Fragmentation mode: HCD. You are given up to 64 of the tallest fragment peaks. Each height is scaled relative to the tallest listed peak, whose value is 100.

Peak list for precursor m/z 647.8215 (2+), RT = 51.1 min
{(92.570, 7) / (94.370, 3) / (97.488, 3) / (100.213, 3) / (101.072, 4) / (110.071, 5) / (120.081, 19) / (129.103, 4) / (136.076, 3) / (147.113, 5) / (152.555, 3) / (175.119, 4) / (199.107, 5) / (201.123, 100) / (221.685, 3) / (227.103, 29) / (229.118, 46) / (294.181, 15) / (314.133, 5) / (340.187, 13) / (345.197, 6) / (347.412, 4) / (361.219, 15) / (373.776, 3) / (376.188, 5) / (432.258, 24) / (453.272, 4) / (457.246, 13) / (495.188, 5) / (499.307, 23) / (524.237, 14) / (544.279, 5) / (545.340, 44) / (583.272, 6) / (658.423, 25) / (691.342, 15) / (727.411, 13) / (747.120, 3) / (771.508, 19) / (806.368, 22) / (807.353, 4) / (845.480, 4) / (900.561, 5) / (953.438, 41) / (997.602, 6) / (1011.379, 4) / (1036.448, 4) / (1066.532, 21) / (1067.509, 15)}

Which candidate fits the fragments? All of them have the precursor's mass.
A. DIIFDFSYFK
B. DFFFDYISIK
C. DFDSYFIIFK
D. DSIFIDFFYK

The peptide is DIIFDFSYFK (A). How many b and y ions does each candidate match? 9 for A, 1 for B, 2 for C and 3 for D.

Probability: 99%
Peak annotations: imm F 120.08 | y_1-H2O 129.10 | imm Y 136.08 | y_1 147.11 | a_2 201.12 | b_2 229.12 | y_2 294.18 | IFD internal 376.19 | y_3 457.25 | y_4 544.28 | y_5 691.34 | y_6 806.37 | y_7 953.44 | y_8 1066.53